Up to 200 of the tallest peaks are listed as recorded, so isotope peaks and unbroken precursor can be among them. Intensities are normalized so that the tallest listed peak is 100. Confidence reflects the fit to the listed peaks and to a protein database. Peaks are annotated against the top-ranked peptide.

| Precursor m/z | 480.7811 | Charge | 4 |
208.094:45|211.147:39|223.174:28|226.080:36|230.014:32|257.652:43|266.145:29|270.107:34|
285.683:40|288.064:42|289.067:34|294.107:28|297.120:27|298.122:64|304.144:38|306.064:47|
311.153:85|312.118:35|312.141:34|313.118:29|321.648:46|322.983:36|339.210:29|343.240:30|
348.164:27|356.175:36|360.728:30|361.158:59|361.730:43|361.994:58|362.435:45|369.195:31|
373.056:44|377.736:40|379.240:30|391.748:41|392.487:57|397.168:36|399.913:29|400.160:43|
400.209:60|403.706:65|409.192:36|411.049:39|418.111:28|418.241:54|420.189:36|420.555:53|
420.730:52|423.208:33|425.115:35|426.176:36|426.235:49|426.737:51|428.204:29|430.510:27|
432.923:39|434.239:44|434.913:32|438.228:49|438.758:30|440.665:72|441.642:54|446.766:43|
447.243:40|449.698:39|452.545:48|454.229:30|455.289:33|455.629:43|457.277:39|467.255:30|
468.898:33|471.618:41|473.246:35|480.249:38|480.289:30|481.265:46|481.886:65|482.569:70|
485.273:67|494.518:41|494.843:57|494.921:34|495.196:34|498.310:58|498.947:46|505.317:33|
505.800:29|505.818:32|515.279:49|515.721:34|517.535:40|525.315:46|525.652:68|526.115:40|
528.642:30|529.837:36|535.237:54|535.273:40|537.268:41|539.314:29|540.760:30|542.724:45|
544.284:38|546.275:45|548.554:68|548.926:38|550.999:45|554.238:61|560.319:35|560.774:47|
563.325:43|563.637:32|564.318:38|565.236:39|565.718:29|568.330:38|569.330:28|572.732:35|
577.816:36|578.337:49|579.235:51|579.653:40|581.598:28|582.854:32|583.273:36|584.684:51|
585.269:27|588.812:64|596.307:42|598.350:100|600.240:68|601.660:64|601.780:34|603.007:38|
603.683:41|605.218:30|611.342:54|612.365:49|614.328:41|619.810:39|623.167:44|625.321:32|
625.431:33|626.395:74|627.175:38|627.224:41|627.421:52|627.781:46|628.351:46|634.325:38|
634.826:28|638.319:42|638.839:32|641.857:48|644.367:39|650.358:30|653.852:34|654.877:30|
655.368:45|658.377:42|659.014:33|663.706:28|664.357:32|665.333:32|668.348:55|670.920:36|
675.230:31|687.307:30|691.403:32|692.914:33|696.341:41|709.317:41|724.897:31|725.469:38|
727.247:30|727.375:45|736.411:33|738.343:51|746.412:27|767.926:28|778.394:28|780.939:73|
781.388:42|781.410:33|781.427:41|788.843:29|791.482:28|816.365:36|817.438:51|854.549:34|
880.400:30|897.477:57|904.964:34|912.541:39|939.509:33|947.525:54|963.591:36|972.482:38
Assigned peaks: 498.310 is y4; 626.395 is y5 +K; 725.469 is y6 +V; 391.748 is y7^2+ +G; 505.317 is y9^2+ +VQ; 603.007 is y16^3+; 485.273 is b4; 598.350 is b5 +I; 420.730 is b7^2+ +QN; 343.240 is y3-18; 480.289 is y4-18; 446.766 is y8-18^2+; 467.255 is b4-18; 447.243 is b8-18^2+; 457.277 is a4; 505.818 is y9^2+ iso1
Rank 1: INKEIQNAVQGVKHIKT - fairly high, 90%
PTMs: none | Elemental formula: C84H146N26O25 | Calculated mass: 1919.0952 Da | Share of listed intensity explained: 9% | Order taken from the database: N2-E4, Q6-N7, V9-Q10, H14-T17

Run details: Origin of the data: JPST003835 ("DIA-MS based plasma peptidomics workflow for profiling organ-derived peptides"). The sample originates from Mus musculus. Conditions of this sample: material: pancreas; extract: endogenous peptide extract. Measurement was carried out with no protease digestion. Note that the instrument was timsTOF HT.